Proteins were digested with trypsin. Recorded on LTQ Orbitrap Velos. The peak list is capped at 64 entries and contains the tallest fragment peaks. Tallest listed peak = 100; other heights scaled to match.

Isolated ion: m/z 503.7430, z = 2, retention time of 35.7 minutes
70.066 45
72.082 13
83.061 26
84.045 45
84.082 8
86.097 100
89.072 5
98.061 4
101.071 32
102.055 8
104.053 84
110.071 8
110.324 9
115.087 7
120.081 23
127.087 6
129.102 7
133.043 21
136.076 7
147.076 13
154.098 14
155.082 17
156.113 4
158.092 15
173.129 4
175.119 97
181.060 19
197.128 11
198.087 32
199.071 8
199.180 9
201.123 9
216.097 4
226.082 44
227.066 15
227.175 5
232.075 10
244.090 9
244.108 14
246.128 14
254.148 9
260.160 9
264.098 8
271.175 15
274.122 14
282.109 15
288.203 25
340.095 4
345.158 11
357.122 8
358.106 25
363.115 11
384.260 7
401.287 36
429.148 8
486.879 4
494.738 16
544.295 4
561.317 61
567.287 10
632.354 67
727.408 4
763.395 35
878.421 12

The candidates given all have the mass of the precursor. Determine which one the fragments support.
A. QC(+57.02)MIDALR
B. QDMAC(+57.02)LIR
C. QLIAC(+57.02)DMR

(B)

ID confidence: near certain
Marked peaks: 175.119 -> y1, 288.203 -> y2, 401.287 -> y3, 561.317 -> y4, 632.354 -> y5, 763.395 -> y6, 878.421 -> y7, 244.090 -> b2, 158.092 -> y1-NH3, 271.175 -> y2-NH3, 384.260 -> y3-NH3, 544.295 -> y4-NH3, 226.082 -> b2-H2O, 227.066 -> b2-NH3, 357.122 -> b3-H2O, 358.106 -> b3-NH3, 429.148 -> b4-NH3, 101.071 -> a1, 216.097 -> a2, 494.738 -> precursor-H2O++, 199.180 -> int LI-CO, 227.175 -> int LI, 232.075 -> int AC(+57.02), 246.128 -> int C(+57.02)L-CO, 274.122 -> int C(+57.02)L, 345.158 -> int AC(+57.02)L, 363.115 -> int MAC(+57.02), 84.045 -> imm(Q-NH3), 86.097 -> imm(L/I), 104.053 -> imm(M), 133.043 -> imm(C(cam))